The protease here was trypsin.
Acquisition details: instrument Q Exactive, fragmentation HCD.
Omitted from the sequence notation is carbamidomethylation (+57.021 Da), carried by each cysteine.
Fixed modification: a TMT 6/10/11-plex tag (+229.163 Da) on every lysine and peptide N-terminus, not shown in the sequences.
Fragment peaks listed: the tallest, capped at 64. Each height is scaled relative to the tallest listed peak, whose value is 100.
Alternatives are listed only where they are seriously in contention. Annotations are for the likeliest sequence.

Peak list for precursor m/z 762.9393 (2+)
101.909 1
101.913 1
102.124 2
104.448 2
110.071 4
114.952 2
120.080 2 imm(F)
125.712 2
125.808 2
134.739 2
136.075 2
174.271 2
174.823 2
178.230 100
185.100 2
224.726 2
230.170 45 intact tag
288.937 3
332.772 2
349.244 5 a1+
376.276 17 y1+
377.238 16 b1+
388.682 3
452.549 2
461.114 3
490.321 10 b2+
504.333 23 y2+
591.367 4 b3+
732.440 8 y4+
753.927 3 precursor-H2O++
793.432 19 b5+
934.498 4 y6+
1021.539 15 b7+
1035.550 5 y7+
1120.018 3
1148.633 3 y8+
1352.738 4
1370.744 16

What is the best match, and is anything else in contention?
{"FLTSDLDQK": 0.99}

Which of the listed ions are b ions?
b1, b2, b3, b5 and b7.

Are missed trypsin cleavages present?
None.

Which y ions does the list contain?
y1, y2, y4, y6, y7 and y8.

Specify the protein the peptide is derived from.
UTP20 small subunit processome component (Utp20, F1LXT3), residues 2527 to 2535.